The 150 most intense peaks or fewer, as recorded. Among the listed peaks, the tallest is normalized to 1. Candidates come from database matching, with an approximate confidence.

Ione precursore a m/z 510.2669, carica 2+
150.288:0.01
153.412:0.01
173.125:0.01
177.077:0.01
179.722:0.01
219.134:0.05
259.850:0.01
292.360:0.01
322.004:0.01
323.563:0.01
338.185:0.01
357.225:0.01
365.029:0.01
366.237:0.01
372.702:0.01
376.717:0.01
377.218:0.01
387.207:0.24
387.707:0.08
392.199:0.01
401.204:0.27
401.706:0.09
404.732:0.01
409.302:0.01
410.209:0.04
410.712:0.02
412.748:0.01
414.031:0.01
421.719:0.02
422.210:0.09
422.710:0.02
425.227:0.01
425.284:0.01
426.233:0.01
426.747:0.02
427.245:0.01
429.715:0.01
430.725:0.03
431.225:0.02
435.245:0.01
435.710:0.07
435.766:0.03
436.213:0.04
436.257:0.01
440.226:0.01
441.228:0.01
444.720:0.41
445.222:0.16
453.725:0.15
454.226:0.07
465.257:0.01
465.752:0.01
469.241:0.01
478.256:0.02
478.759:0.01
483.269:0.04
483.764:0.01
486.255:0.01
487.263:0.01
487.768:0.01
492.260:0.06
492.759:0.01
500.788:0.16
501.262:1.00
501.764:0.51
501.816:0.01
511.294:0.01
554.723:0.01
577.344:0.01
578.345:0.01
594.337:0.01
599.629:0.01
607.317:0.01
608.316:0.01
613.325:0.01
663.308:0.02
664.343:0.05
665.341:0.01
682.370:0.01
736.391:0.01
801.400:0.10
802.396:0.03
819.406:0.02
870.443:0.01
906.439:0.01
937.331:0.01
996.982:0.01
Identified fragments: [(219.134, "y2"), (338.185, "y3-H2O"), (357.225, "b3"), (392.199, "b7-H2O(2+)"), (401.204, "b7(2+)"), (401.706, "b7(2+) 13C"), (410.209, "y7(2+)"), (410.712, "y7(2+) 13C"), (435.710, "b8-H2O(2+)"), (436.213, "b8-H2O(2+) 13C"), (444.720, "b8(2+)"), (445.222, "b8(2+) 13C"), (501.262, "prec-H2O(2+)"), (501.764, "prec-H2O(2+) 13C"), (607.317, "b5"), (608.316, "b5 13C"), (663.308, "y6"), (664.343, "b6"), (665.341, "b6 13C"), (801.400, "b7"), (819.406, "y7")]
Match: SIRYSGHSL [good, 95%]
Mods: none
Chemical formula: C44H70N14O14
Error: -0.3 ppm
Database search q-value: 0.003
Protein match: Platelet glycoprotein Ib alpha chain (GP1BA, P07359)
Protein positions: 644-652
Observed mass: 1018.519 Da

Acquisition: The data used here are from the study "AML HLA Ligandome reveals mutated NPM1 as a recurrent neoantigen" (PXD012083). Source species: Homo sapiens. Experimental condition: material: peripheral blood mononuclear cells; clinical group: acute myeloid leukemia; extract: HLA-bound peptides (immunoprecipitation). The spectra come from peptides that were not subjected to protease digestion. Ions fragmented via CID.